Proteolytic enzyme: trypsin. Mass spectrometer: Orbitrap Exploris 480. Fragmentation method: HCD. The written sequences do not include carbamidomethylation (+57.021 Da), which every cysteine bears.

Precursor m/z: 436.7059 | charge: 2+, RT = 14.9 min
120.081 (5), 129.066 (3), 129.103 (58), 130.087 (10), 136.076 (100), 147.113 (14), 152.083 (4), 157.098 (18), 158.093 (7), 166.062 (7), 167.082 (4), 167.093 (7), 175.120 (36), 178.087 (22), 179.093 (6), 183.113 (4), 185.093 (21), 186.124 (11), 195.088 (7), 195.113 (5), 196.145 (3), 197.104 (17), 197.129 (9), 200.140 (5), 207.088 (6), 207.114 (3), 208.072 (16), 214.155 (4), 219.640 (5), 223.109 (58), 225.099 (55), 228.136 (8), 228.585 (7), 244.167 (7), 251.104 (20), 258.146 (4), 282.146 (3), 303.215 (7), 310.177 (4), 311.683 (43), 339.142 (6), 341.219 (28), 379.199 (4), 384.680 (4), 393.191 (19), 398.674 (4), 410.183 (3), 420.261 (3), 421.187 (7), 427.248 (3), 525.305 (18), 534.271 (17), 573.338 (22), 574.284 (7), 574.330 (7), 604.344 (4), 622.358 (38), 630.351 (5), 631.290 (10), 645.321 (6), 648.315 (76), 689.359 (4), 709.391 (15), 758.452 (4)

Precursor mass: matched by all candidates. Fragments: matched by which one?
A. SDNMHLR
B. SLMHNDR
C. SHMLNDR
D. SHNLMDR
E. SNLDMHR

It's D: SHNLMDR. Matched fragment ions of the b and y series: 2 for A, 2 for B, 4 for C, 7 for D and 2 for E.

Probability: 0.99
Annotation:
| m/z | ion |
|---|---|
| 648.32 | y(5)+ |
| 225.10 | b(2)+ |
| 175.12 | y(1)+ |
| 393.19 | y(6)++ |
| 534.27 | y(4)+ |
| 197.10 | a(2)+ |
| 631.29 | y(5)-NH3+ |
| 158.09 | y(1)-NH3+ |
| 421.19 | y(3)+ |
| 207.09 | b(2)-H2O+ |
| 339.14 | b(3)+ |
| 384.68 | y(6)-NH3++ |